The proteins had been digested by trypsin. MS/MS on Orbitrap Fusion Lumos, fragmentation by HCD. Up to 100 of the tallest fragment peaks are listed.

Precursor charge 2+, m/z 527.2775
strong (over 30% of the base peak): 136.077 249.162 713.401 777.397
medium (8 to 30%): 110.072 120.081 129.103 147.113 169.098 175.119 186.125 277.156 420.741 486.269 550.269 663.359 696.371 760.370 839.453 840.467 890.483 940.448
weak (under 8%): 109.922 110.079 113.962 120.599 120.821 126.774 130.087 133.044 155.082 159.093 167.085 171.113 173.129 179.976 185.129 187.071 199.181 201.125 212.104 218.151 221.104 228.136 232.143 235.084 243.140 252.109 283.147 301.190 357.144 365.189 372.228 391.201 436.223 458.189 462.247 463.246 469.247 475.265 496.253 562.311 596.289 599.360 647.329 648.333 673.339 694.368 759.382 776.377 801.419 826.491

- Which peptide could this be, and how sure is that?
  YINLNAM[+15.9949]AK
ID confidence: 0.99

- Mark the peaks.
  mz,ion
129.103,y1-18
130.087,y1-17
136.077,Imm-Y
147.113,y1
201.125,y2-17
218.151,y2
228.136,int. IN
249.162,a2
277.156,b2
301.190,y3-64
365.189,y3
372.228,y4-64
391.201,b3
436.223,y4
486.269,b4-18
550.269,y5
663.359,y6
713.401,y7-64
760.370,y7-17
777.397,y7
890.483,y8

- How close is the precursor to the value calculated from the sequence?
  That is an error of +7.6 ppm, since the calculated m/z is 527.2735.